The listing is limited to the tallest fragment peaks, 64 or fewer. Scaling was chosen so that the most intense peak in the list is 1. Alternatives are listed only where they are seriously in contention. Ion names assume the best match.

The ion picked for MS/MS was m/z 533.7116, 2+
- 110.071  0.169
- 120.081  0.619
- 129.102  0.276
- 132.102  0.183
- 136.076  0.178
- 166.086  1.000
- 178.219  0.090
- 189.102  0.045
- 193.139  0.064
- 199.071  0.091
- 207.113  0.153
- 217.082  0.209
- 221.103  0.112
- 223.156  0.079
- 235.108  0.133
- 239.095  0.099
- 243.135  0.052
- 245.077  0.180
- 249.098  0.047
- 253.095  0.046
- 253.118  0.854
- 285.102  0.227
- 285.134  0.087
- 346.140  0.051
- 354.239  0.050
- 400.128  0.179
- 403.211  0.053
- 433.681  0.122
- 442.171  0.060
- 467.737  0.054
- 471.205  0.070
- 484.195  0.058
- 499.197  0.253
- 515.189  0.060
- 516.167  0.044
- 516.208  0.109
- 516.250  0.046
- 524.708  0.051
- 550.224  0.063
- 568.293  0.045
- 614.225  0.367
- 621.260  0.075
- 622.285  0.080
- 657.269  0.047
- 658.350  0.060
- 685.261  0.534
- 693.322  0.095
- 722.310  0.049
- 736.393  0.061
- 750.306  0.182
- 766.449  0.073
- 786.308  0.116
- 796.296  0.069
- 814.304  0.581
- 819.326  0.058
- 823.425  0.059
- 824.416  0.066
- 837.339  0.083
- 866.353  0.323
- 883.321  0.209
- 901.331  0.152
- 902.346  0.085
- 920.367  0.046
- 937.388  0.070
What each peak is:
166.09 y1 +F
253.12 y2 +S
285.10 b2 +M[Oxidation]H
400.13 b3 +D
499.20 b4 +V
614.23 b5 +D
685.26 b6 +A
814.30 b7 +E
901.33 b8 +S
235.11 y2-H2O
221.10 b2-CH4SO
550.22 b5-CH4SO
621.26 b6-CH4SO
750.31 b7-CH4SO
796.30 b7-H2O
837.34 b8-CH4SO
883.32 b8-H2O
442.17 b8-H2O(2+)
471.21 a4
657.27 a6
786.31 a7
524.71 precursor-H2O(2+)
199.07 internal ES-H2O
217.08 internal ES
253.10 internal HD
110.07 imm. H
120.08 imm. F
ID: M[Oxidation]HDVDAESF
Certainty: firm
Modified residues: oxidation on M1; Elemental formula: C44H63N11O18S; Calculated mass: 1065.4073 Da; Explained intensity: 66%; Bond coverage: 7 of 8; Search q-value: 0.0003; Measured neutral mass: 1065.409 Da

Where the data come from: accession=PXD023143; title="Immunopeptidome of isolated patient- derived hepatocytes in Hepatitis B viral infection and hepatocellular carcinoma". organism=Homo sapiens. Conditions of this sample: extract: HLA-I bound peptides (immunoprecipitation). No digest: the peptides were measured without adding a protease. Tandem mass spectra were obtained on Orbitrap Fusion Lumos by means of HCD fragmentation.